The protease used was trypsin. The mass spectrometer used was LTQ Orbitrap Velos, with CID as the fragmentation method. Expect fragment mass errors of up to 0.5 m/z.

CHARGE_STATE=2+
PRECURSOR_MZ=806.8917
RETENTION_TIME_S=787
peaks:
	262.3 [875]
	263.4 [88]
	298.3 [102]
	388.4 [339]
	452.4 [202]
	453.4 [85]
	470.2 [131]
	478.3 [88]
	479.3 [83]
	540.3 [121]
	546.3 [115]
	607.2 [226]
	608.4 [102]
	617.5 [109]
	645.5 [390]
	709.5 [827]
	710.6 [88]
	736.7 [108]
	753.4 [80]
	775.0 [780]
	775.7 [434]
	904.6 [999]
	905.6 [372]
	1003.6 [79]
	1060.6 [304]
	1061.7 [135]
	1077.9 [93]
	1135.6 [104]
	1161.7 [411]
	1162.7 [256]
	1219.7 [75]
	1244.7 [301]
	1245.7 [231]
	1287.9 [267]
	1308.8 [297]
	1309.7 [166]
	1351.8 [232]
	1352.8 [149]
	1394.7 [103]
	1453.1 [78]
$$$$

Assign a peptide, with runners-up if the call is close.
1. (itraq8)-M(ox)TGVPAEETDSR - very strong, 99%

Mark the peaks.
262.3 y2, 478.3 y4, 607.2 y5, 904.6 y8, 1003.6 y9, 1060.6 y10, 1161.7 y11, 452.4 b1, 709.5 b4, 1135.6 b8, 1351.8 b10, 1219.7 b9-NH3, 453.4 b1 iso1, 608.4 y5 iso1, 710.6 b4 iso1, 905.6 y8 iso1, 1061.7 y10 iso1, 1162.7 y11 iso1, 1352.8 b10 iso1

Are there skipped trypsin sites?
Zero missed sites.

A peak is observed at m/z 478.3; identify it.
mz=478.3; ion=y4; description=the last 4 residues (TDSR), charge 1+

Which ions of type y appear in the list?
y2, y4, y5, y8, y9, y10 and y11.

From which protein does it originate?
Oxidation resistance protein 1 (Oxr1, Q4V8B0, Rattus norvegicus), residues 297 to 308.